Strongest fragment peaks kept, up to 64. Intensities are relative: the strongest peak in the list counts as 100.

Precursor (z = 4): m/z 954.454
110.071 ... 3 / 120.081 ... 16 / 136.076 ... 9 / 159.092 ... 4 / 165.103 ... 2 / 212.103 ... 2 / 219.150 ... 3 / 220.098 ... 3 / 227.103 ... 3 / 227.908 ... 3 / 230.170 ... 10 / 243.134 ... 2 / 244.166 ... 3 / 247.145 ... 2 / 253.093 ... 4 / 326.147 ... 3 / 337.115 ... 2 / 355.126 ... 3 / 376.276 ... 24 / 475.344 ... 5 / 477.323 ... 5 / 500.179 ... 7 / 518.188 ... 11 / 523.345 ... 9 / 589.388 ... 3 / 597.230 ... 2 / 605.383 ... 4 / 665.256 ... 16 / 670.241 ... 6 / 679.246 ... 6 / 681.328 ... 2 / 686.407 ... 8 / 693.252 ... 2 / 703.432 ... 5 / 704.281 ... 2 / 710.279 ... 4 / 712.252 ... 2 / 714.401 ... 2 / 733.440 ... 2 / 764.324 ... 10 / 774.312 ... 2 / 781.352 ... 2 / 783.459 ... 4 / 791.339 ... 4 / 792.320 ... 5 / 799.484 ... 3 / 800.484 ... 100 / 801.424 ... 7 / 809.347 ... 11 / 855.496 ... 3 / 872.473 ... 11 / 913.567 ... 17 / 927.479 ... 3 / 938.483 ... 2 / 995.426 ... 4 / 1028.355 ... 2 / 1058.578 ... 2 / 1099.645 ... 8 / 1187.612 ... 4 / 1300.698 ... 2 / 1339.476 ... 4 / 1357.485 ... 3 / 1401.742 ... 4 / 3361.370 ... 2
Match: HDSEQDNSDNNTIFVQGLGENVTIESVADYFK[TMT6plex]
Assignment confidence: 0.90
Alternative assignments: none
Modifications: a TMT 6/10/11-plex tag on K32
Calculated mass: 3813.7809 Da
Intensity explained: 32%
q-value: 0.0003
Taxon: Homo sapiens
Residues whose order the peaks leave open: H1-D2, S3-Q5, N7-D9, N10-T12, I13-V22, S26-V27
Fragment ions:
110.071  imm H
120.081  imm F
136.076  imm Y
230.170  tag ion
253.093  b2
376.276  y1
523.345  y2
597.230  b5
670.241  b12-18^2
679.246  b12^2
686.407  y3
712.252  b6
801.424  y4
872.473  y5
1028.355  b9
1058.578  y7
1187.612  y8
1300.698  y9
1339.476  b12-18
1357.485  b12
1401.742  y10

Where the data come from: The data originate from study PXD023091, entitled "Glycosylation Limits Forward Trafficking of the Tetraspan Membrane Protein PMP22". The sample is from Homo sapiens. Sample details: strain: HEK293; material: cell lysate; treatment: anti-myc co-immunoprecipitation (PMP22 bait); extract: anti-myc immunoprecipitate; method: TMT 6-plex, MudPIT LC-MS/MS. enzyme=trypsin. Fragmentation was done with HCD.